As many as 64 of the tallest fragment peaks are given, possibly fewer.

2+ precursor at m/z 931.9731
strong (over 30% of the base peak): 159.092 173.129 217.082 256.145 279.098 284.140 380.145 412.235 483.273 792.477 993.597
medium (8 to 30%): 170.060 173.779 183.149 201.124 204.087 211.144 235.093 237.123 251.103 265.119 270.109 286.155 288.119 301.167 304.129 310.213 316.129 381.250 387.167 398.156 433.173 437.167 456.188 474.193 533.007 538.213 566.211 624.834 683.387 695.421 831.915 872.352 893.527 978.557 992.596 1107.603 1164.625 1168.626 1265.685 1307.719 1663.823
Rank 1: VTPWKAPIVWEGTYDT, 0.90
Error: +3.5 ppm; Cleavages seen: 7 of 15; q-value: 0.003; From protein: N-acetyllactosaminide alpha-1,3-galactosyltransferase (Ggta1, P23336); Taxon: Mus musculus; Neutral mass: 1861.932 Da; Residues the ladder does not order: V1-T2, P3-A6, P7-I8, W10-E11, G12-T13, D15-T16
Marked peaks: 159.092 imm W, 173.129 a2, 201.124 b2, 217.082 y2-H2O, 235.093 y2, 270.109 internal EGT-H2O, 288.119 internal EGT, 310.213 internal PIV, 380.145 y3-H2O, 381.250 internal APIV, 398.156 y3, 412.235 internal PWK, 437.167 internal GTYD, 483.273 internal PWKA, 538.213 y5-H2O, 683.387 b6, 831.915 y14++, 893.527 b8, 992.596 b9, 1307.719 b11

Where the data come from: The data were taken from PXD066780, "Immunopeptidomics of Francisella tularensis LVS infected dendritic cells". Measurement was carried out with no protease digestion. The mass spectrometer was Q Exactive.